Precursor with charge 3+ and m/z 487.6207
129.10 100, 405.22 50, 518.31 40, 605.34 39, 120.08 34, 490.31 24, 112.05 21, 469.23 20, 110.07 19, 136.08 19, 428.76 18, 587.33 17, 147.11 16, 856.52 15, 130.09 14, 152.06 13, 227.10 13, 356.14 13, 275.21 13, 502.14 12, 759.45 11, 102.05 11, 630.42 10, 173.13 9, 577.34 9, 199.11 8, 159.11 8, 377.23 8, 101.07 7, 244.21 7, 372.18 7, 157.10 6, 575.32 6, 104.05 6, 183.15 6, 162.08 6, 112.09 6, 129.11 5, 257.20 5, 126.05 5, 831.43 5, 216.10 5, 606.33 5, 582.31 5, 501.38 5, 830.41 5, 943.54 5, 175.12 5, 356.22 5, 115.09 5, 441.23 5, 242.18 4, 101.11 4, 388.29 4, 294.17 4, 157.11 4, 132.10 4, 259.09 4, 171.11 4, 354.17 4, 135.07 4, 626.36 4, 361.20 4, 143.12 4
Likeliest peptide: RTFISPEELIKK (0.99)
Precursor error: +0.3 ppm
Bond coverage: 9 of 11
Residues the ladder does not order: R1-F3
Assignments: [(101.11, "Imm-K"), (102.05, "Imm-E"), (112.09, "Imm-R-NH3"), (120.08, "Imm-F"), (129.10, "y1-H2O"), (129.11, "a1"), (130.09, "y1-NH3"), (147.11, "y1"), (199.11, "int PE-CO"), (227.10, "int PE"), (242.18, "int IK"), (257.20, "y2-H2O"), (259.09, "int EE"), (275.21, "y2"), (294.17, "b5-H2O++"), (354.17, "int EEL-H2O"), (356.14, "int PEE"), (356.22, "int ELI"), (372.18, "int EEL"), (377.23, "a3"), (388.29, "y3"), (405.22, "b3"), (428.76, "y7++"), (469.23, "int PEEL"), (490.31, "a4"), (501.38, "y4"), (518.31, "b4"), (582.31, "int PEELI"), (587.33, "b5-H2O"), (605.34, "b5"), (630.42, "y5"), (759.45, "y6"), (831.43, "b7"), (856.52, "y7"), (943.54, "y8")]

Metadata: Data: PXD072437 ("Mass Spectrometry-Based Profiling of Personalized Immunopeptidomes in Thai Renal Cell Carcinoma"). The biological source of the sample is Homo sapiens. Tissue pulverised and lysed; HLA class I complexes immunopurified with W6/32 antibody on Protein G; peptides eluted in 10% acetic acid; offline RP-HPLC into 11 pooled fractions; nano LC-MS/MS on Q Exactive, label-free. Sample details: material: kidney tumour tissue; clinical group: renal cell carcinoma; extract: HLA class I immunopeptides (W6/32 immunoprecipitation); fraction: 4. Digestion: none; peptides measured without protease treatment. Measured on Q Exactive HF.